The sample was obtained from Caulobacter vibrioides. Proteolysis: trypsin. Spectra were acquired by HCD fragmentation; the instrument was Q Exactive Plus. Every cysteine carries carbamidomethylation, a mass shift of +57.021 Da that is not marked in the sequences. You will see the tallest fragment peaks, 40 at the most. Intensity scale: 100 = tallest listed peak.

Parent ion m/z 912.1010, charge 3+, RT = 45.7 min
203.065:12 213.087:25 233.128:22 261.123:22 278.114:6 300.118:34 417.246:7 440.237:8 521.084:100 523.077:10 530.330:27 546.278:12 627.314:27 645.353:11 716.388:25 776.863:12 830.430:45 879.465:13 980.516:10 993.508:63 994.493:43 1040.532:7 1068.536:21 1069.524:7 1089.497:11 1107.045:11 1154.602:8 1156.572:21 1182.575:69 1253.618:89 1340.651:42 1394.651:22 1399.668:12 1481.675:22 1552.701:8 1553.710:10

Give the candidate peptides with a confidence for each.
#1 SDTPPDRLSVNPDSPYYNADLLER (confidence 0.98)

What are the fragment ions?
203.065  b2
213.087  internal-PD
233.128  internal-PY-28
261.123  internal-PY
278.114  internal-YN
300.118  internal-PDS
417.246  y3
530.330  y4
627.314  y10^2
645.353  y5
716.388  y6
776.863  y13^2
830.430  y7
993.508  y8
1040.532  a10
1068.536  b10
1156.572  y9
1182.575  b11
1253.618  y10
1340.651  y11
1394.651  b13
1481.675  b14
1552.701  y13
1553.710  y13 iso1

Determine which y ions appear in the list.
y3, y4, y5, y6, y7, y8, y9, y10, y11 and y13.

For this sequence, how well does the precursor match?
Theory gives m/z 912.1033; the error is then -2.6 ppm.

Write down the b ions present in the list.
b2, b10, b11, b13 and b14.

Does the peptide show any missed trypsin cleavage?
1 left uncut: after R7.